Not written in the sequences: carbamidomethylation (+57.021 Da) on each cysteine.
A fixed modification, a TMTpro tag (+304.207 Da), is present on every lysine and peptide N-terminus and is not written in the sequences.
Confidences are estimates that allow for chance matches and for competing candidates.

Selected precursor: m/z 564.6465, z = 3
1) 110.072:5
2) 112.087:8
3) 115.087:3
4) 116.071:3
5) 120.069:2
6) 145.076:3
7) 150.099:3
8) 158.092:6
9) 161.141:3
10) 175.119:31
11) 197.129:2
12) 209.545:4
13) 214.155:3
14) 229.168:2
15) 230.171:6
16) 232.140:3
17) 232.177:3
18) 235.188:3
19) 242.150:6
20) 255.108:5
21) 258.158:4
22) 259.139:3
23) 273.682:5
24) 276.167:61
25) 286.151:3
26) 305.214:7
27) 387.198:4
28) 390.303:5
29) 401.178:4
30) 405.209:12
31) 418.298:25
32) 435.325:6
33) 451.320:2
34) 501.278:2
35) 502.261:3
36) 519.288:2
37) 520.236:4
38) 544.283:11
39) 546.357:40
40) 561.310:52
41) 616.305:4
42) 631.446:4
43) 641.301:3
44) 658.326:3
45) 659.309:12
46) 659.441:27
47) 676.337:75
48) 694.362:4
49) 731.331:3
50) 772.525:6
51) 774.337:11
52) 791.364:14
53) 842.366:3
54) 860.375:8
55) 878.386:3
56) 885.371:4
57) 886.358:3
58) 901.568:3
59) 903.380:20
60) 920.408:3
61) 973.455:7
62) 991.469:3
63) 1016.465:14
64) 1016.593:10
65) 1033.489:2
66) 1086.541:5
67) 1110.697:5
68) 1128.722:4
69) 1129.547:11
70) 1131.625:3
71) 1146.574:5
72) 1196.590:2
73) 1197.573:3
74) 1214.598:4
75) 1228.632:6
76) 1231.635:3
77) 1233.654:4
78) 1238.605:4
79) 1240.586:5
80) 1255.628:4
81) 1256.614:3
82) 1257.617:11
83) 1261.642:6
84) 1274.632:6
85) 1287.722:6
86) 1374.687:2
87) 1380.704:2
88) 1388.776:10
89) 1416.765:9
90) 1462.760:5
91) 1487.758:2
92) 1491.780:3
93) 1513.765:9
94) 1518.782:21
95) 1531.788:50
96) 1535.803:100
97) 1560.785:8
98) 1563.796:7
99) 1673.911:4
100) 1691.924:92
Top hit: LQLLEDDRETR (secure, 99%)
Modifications: only the fixed ones
Molecular formula: C65[13C]7H123N19[15N]2O25
Theoretical neutral mass: 1690.9175 Da
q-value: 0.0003
Source protein: Poly [ADP-ribose] polymerase (PARP1, A0A9F3W0T2)
Observed mass: 1690.918 Da
Labelled peaks: 112.087 [immonium R-NH3] | 158.092 [y1-NH3] | 175.119 [y1] | 214.155 [internal QL-CO] | 242.150 [internal QL] | 258.158 [y2-H2O] | 259.139 [y2-NH3] | 276.167 [y2] | 286.151 [internal RE] | 305.214 [whole tag] | 387.198 [y3-H2O] | 390.303 [a1] | 401.178 [internal DRE] | 405.209 [y3] | 418.298 [b1] | 544.283 [y4-NH3] | 546.357 [b2] | 561.310 [y4] | 631.446 [a3] | 658.326 [y5-H2O] | 659.309 [y5-NH3] | 659.441 [b3] | 676.337 [y5] | 772.525 [b4] | 774.337 [y6-NH3] | 791.364 [y6] | 901.568 [b5] | 903.380 [y7-NH3] | 920.408 [y7] | 1016.465 [y8-NH3] | 1016.593 [b6] | 1033.489 [y8] | 1129.547 [y9-NH3] | 1131.625 [b7] | 1146.574 [y9] | 1256.614 [y10-H2O] | 1257.617 [y10-NH3] | 1274.632 [y10] | 1287.722 [b8] | 1388.776 [a9] | 1416.765 [b9] | 1691.924 [precursor]

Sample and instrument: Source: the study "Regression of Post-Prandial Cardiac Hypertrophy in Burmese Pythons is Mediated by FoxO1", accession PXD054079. organism=Python bivittatus. The study asks how post-prandial cardiac hypertrophy in Burmese pythons regresses during fasting after a meal. Python ventricular tissue from several feeding timepoints (2 pythons per timepoint, 2 preparations per ventricle) was profiled by TMT-based proteomics alongside transcriptomics, and FoxO1 function was tested in cultured cardiomyocytes treated with post-fed python plasma. Sample conditions: material: heart ventricle tissue; mixed: pooled feeding timepoints (TMT multiplex). Digested with trypsin. Mass spectrometer: Q Exactive HF-X. Fragment peaks have been charge-reduced to 1+ wherever their charge could be determined.